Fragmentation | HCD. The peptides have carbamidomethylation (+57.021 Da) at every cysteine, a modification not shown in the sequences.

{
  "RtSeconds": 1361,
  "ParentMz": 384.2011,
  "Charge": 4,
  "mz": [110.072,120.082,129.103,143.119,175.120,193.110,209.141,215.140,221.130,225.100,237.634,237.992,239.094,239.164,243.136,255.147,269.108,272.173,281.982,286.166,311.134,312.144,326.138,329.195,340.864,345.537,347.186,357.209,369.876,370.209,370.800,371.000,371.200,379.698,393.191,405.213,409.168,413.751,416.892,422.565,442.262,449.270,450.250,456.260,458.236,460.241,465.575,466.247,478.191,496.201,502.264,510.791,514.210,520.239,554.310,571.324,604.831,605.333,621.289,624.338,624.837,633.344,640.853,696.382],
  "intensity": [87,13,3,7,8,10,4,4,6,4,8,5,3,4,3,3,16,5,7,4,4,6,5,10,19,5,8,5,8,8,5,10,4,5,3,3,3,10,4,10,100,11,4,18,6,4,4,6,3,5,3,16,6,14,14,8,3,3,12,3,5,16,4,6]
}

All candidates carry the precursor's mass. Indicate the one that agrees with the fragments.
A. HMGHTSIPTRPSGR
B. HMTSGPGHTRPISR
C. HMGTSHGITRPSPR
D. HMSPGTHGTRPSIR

C, which is HMGTSHGITRPSPR. Counting the matched b and y ions gives 8 for A, 8 for B, 17 for C and 5 for D.

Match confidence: almost certain
Marked peaks: imm. H = 110.07, y1 = 175.12, int IT = 215.14, int SH = 225.10, y2-NH3 = 255.15, b2 = 269.11, y2 = 272.17, b6^2+ = 326.14, y9^3+ = 340.86, y6^2+ = 357.21, y10^3+ = 369.88, y10^3+ isotope = 370.21, precursor-H2O^4+ = 379.70, b4-H2O = 409.17, y7^2+ = 413.75, y12^3+ = 422.57, y8^2+ = 442.26, y4 = 456.26, y13^3+ = 466.25, b5-H2O = 496.20, y9^2+ = 510.79, b5 = 514.21, y10^2+ = 554.31, y11^2+ = 604.83, y11^2+ isotope = 605.33, y12-H2O^2+ = 624.34, y12-H2O^2+ isotope = 624.84, y12^2+ = 633.34, y6-NH3 = 696.38